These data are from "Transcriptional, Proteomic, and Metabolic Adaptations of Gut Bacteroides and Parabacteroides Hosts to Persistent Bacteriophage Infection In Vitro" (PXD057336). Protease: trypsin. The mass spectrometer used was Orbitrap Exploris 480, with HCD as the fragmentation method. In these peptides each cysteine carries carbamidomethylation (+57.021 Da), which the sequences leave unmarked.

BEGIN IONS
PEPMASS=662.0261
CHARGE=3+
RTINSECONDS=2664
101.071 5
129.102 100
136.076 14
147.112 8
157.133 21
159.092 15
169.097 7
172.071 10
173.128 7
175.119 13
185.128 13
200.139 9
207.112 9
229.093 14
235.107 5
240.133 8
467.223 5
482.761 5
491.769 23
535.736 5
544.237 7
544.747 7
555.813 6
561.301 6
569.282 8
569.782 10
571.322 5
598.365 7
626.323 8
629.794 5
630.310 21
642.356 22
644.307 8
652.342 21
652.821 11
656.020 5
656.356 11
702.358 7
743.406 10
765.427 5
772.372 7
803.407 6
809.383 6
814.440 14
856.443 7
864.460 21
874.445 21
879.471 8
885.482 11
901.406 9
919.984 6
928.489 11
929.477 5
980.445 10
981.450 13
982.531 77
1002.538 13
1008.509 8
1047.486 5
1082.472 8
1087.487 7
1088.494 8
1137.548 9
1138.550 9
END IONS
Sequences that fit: {"KQSGGIMTAKPAATPEIQR": "very high, 99%"}
Molecular formula: C84H146N26O27S | Monoisotopic mass: 1983.0571 Da | Precursor mass error: -0.3 ppm | Protein match: Dihydrolipoamide acetyltransferase component of pyruvate dehydrogenase complex (DWX27_10925, A0AAQ0RRT4) | Protein positions: 169-187 | Protein's organism: Bacteroides intestinalis | Neutral mass: 1983.056 Da
Ions assigned: 101.071 (immonium Q), 175.119 (y1), 240.133 (b2-NH3), 482.761 (y9-H2O²⁺), 491.769 (y9²⁺), 555.813 (y10²⁺), 571.322 (b6), 642.356 (y5), 656.020 (precursor-H2O³⁺), 656.356 (precursor-NH3³⁺), 702.358 (b7), 743.406 (y6), 803.407 (b8), 814.440 (y7), 864.460 (y17²⁺), 874.445 (b9), 885.482 (y8), 928.489 (y18²⁺), 982.531 (y9), 1002.538 (b10)
Likely interfering peptide: ALEENIGKYER/2 at m/z 661.34, with 185.128 (b2), 467.223 (y3), 652.342 (y5), 765.427 (y6), 879.471 (y7), 1008.509 (y8), 1137.548 (y9)